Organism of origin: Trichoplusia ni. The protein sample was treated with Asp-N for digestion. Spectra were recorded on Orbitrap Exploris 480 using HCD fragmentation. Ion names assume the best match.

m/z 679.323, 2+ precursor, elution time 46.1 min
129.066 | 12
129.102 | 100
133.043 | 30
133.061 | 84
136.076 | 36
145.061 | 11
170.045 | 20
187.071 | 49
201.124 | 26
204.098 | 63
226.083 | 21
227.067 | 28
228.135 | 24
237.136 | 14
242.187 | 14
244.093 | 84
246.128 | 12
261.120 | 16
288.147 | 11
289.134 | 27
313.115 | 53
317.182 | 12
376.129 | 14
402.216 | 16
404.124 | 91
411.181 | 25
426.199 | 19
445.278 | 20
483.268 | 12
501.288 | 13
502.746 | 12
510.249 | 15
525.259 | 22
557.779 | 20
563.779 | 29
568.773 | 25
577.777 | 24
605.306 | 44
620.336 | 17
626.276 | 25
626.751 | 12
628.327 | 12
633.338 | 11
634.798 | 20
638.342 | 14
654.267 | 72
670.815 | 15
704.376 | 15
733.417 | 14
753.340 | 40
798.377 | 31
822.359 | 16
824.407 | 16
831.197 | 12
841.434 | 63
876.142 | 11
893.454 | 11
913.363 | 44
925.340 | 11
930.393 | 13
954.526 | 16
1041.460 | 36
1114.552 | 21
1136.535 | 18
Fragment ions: y2 +NA at 204.098; y3 +L at 317.182; y4 +K at 445.278; y5 +C[+57.0215] at 605.306; y6 +V at 704.376; y7 +H at 841.434; y8 +I at 954.526; y9 +C[+57.0215] at 1114.552; y9²⁺ at 557.779; b2 +DQ at 244.093; b3 +C[+57.0215] at 404.124; b5 +IH at 654.267; b6 +V at 753.340; b7 +C[+57.0215] at 913.363; b8 +K at 1041.460; b9²⁺ +L at 577.777; b10²⁺ +N at 634.798; y2-NH3 at 187.071; y7-NH3 at 824.407; b2-H2O at 226.083; b2-NH3 at 227.067; b9-H2O at 1136.535; b9-H2O²⁺ at 568.773; a3 at 376.129; a5 at 626.276; precursor-NH3²⁺ at 670.815; LN internal at 228.135; HV internal at 237.136; KL internal at 242.187; C[+57.0215]K internal at 289.134; C[+57.0215]KL internal at 402.216; C[+57.0215]IH internal at 411.181; VC[+57.0215]KL internal at 501.288; C[+57.0215]IHV internal at 510.249; HVC[+57.0215]K internal at 525.259; imm C(cam) at 133.043
Ranked matches:
1) DQC[+57.0215]IHVC[+57.0215]KLNA, probability 0.99
Chemical formula: C55H92N18O18S2
Monoisotopic mass: 1356.6278 Da
Explained intensity: 63%
Bonds covered: 9 of 10
Observed mass: 1356.631 Da
Residues whose order the peaks leave open: D1-Q2